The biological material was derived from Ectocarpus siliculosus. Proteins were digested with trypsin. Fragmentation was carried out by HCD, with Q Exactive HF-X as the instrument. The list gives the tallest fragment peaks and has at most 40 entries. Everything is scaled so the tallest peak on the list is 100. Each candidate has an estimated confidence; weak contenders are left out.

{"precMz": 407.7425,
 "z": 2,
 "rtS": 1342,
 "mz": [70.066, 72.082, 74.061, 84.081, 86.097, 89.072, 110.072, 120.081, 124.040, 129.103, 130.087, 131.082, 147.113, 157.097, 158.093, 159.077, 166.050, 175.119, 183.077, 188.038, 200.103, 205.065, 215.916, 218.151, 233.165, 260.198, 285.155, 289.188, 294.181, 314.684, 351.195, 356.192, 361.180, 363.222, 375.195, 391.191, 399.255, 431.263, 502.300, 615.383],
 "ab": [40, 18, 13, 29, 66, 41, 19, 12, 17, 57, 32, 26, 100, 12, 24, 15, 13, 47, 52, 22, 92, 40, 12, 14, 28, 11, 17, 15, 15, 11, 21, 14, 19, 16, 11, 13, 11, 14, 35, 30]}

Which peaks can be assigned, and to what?
y1 +K at 147.11 | y2 +A at 218.15 | y3 +A at 289.19 | y5 +AA at 431.26 | y6 +A at 502.30 | y7 +I at 615.38 | b2 +AQ at 200.10 | y1-H2O at 129.10 | y1-NH3 at 130.09 | b2-NH3 at 183.08 | internal AAAA at 285.16 | imm(K-NH3) at 84.08 | imm(L/I) at 86.10

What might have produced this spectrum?
AQIAAAAAK, 0.99